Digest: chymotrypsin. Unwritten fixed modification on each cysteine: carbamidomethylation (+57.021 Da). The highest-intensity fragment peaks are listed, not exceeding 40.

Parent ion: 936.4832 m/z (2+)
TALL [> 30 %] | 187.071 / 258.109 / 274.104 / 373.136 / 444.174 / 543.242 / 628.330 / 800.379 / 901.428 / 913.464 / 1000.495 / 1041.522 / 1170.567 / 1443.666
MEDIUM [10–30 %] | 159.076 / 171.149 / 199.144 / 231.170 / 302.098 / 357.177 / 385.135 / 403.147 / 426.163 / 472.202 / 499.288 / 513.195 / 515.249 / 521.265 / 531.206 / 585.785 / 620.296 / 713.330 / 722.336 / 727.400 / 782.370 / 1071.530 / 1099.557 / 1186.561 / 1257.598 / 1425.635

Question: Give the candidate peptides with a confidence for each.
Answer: ADADAVKELQESADVVVI
Chance of being right: 0.99

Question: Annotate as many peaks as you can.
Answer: 159.076 = a(2), 171.149 = internal-VV-CO, 187.071 = b(2), 199.144 = internal-VV, 231.170 = y(2), 258.109 = b(3), 274.104 = internal-SAD, 302.098 = internal-DAD, 357.177 = internal-ADAV, 373.136 = b(4), 403.147 = internal-ESAD, 426.163 = b(5)-H2O, 444.174 = b(5), 499.288 = internal-KELQ, 515.249 = a(6), 521.265 = b(10)²⁺, 543.242 = b(6), 585.785 = b(11)²⁺, 620.296 = b(12)-H2O²⁺, 713.330 = b(14)-H2O²⁺, 722.336 = b(14)²⁺, 782.370 = b(8)-H2O, 800.379 = b(8), 913.464 = b(9), 1041.522 = b(10), 1170.567 = b(11), 1257.598 = b(12), 1443.666 = b(14)

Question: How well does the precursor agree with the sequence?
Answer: theoretical_mz=936.4835; error=-0.3 ppm.

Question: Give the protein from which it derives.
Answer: Protein disulfide-isomerase 2 (pdi-2, Q17770), residues 137 to 154.

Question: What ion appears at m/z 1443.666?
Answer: The peak at m/z 1443.666 is b(14): the first 14 residues (ADADAVKELQESAD), charge 1+.

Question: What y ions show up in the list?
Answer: y2.